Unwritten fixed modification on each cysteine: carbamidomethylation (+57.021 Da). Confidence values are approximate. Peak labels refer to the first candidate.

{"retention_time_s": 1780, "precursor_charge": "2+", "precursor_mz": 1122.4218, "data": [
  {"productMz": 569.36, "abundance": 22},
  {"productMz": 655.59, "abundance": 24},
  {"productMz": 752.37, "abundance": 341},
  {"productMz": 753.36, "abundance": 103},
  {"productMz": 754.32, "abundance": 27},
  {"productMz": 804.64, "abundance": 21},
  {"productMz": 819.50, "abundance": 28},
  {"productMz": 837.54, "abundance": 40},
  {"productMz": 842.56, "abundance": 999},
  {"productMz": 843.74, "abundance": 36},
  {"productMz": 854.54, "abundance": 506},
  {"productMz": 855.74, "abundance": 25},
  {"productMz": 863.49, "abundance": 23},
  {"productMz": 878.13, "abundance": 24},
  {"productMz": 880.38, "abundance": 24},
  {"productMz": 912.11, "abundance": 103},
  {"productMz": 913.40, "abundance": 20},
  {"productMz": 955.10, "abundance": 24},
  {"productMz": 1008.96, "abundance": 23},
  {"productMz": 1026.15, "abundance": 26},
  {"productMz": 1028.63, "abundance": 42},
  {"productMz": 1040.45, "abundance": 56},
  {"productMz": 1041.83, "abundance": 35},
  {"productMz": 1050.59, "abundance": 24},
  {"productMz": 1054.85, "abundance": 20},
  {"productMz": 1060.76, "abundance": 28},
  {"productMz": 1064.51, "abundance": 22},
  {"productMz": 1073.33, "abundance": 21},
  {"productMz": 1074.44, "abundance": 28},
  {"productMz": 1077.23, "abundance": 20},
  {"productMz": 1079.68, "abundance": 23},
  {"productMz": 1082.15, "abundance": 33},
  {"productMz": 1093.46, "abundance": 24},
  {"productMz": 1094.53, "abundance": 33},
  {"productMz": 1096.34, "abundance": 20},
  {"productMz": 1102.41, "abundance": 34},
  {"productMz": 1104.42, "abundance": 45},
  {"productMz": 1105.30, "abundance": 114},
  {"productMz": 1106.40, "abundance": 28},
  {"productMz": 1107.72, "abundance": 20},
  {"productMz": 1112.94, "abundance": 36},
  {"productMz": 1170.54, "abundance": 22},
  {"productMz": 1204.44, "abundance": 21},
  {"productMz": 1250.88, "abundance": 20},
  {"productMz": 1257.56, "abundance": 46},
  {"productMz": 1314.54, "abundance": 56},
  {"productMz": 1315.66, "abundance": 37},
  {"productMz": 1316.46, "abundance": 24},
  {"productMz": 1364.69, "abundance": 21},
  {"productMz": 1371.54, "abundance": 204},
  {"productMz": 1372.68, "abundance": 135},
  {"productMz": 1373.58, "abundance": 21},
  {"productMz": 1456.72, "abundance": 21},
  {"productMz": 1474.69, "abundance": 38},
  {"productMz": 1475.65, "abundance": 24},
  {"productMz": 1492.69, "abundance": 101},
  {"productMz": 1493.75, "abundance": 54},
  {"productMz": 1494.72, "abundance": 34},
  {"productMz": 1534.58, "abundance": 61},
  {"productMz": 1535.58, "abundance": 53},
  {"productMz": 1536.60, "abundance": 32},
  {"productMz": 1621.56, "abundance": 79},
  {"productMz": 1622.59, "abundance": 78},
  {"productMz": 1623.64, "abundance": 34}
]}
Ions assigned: 752.37 (y5), 1371.54 (y11), 1372.68 (y11 iso1), 753.36 (y5 iso1), 1492.69 (b14), 1621.56 (y13), 1622.59 (y13 iso1), 1534.58 (y12), 1314.54 (y10), 1040.45 (y7), 1493.75 (b14 iso1), 1535.58 (y12 iso1), 1257.56 (y9), 1474.69 (b14-H2O), 1315.66 (y10 iso1), 880.38 (y6), 1364.69 (b13)
What it could be:
1. STFSSLSYGGGCCQPCCCR (99%)
Modified residues: only the fixed ones | Chemical formula: C87H134N28O32S5 | Monoisotopic mass: 2242.8323 Da | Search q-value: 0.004 | Precursor neutral mass: 2242.829 Da | Cleavage: one end was not made by the enzyme

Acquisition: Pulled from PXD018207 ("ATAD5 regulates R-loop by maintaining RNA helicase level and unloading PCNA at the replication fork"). Species of origin: Homo sapiens. The digesting enzyme was trypsin. How were the spectra acquired? On Orbitrap Fusion Lumos, using CID. Low-resolution MS/MS; allow 0.5 m/z on fragment masses.